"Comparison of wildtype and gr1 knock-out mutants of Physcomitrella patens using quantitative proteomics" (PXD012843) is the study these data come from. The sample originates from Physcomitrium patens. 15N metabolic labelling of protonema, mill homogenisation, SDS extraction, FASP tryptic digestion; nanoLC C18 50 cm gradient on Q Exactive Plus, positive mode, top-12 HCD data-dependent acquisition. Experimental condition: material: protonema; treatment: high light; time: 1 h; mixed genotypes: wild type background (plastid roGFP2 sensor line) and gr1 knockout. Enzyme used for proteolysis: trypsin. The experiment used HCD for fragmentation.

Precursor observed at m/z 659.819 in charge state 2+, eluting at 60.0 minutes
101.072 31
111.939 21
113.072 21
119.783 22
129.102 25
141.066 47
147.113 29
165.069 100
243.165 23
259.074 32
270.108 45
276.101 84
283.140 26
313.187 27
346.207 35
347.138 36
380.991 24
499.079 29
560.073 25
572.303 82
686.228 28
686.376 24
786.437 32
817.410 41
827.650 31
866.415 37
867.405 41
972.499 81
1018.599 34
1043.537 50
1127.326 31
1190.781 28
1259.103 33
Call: M(+15.99)QADATLPEAQK
Match confidence: 0.99
Molecular formula: C54H91N15O21S
Theoretical neutral mass: 1317.6235 Da
Matched intensity: 43%
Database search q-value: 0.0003
Observed mass: 1317.623 Da
Marked peaks:
101.072: imm Q
129.102: y1-18
147.113: y1
259.074: b2-17
276.101: b2
283.140: b3-64
346.207: y3
347.138: b3
572.303: y5
786.437: y7
972.499: y9
1043.537: y10